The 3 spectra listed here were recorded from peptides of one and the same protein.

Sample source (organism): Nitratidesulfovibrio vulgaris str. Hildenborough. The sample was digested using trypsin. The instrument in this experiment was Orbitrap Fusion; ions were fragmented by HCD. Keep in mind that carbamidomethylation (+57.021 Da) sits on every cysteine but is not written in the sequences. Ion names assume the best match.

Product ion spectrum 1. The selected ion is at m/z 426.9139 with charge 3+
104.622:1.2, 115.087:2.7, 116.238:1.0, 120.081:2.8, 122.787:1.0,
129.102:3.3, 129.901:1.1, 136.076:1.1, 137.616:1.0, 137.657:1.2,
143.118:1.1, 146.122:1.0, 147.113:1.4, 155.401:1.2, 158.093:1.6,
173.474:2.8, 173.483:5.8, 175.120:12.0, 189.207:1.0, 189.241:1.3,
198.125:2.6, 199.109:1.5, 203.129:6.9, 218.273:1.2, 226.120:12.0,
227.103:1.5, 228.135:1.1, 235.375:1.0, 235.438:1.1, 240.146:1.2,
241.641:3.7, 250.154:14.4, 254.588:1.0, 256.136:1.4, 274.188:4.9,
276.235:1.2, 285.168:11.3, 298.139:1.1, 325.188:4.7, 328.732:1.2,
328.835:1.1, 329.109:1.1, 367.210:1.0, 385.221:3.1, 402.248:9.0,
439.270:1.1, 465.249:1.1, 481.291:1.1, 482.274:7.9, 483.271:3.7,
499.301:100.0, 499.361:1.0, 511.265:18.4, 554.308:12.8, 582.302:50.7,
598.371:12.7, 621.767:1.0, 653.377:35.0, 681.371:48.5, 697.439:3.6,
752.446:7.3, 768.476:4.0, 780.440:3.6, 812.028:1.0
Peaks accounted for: y1-17 (158.093); y1 (175.120); int. QP-28 (198.125); int. PE-28 (199.109); int. QP (226.120); int. PE (227.103); int. QV (228.135); y4-17^2 (241.641); y4^2 (250.154); b4^2 (256.136); y2 (274.188); b2 (285.168); int. PEA (298.139); int. VPQ (325.188); y3-17 (385.221); y3 (402.248); y4-18 (481.291); y4-17 (482.274); a4 (483.271); y4 (499.301); b4 (511.265); a5 (554.308); b5 (582.302); y5 (598.371); a6 (653.377); b6 (681.371); y6 (697.439); a7 (752.446); y7 (768.476); b7 (780.440)
Likeliest peptide: RQPEAVVPQVR
Chance of being right: 0.99

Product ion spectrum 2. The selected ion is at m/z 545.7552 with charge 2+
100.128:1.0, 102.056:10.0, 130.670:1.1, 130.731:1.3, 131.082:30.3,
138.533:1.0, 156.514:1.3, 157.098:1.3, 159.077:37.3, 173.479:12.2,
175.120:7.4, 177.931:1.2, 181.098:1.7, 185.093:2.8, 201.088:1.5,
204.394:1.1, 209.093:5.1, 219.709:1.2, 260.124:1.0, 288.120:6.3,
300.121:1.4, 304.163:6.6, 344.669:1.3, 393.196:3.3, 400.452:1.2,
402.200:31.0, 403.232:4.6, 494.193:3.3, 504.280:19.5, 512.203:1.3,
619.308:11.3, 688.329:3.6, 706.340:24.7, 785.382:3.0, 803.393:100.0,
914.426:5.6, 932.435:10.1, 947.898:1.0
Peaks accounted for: imm(E) (102.056); a2 (131.082); int. PS-28 (157.098); b2 (159.077); y1 (175.120); int. PS (185.093); int. AE (201.088); a3 (260.124); b3 (288.120); int. PSD (300.121); y2 (304.163); y6-18^2 (344.669); y7-18^2 (393.196); y7^2 (402.200); y3 (403.232); y4 (504.280); y5 (619.308); y6-18 (688.329); y6 (706.340); y7-18 (785.382); y7 (803.393); y8-18 (914.426); y8 (932.435)
Likeliest peptide: SAEPSDTVER
Chance of being right: 0.99

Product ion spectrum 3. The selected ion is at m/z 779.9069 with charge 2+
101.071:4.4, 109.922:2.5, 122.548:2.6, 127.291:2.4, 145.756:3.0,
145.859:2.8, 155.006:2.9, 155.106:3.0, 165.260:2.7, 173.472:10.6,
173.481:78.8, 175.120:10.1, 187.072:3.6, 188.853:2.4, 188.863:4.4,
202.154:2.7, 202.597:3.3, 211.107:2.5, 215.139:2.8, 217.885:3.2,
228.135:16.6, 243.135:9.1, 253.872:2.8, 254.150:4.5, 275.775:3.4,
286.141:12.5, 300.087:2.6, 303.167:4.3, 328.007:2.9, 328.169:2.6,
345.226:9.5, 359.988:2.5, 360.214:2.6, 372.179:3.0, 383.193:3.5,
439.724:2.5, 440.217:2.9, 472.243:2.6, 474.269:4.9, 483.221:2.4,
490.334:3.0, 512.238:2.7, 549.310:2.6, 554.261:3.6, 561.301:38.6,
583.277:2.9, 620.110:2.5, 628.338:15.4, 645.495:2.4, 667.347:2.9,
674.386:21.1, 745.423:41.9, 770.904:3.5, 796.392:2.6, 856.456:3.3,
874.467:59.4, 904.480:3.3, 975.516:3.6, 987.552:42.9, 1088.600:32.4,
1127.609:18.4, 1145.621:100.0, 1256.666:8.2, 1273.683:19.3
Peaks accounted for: imm(Q) (101.071); y1 (175.120); b2 (187.072); int. TL (215.139); int. VQ (228.135); int. LE (243.135); b3 (286.141); y3 (345.226); y4 (474.269); b6-18 (554.261); y5 (561.301); y12-18^2 (628.338); b7-18 (667.347); y6 (674.386); y7 (745.423); precursor-18^2 (770.904); b8-18 (796.392); y8-18 (856.456); y8 (874.467); y9 (987.552); y10 (1088.600); y11-18 (1127.609); y11 (1145.621); y12 (1273.683)
Likeliest peptide: ADVQGTLEAISEAVR
Chance of being right: 0.99

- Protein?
  Translation initiation factor IF-2 (infB, Q72ER1).

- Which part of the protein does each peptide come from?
  SAEPSDTVER (227-236), RQPEAVVPQVR (258-268), ADVQGTLEAISEAVR (885-899).

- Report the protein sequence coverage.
  3%, that is 36 of 1079 residues.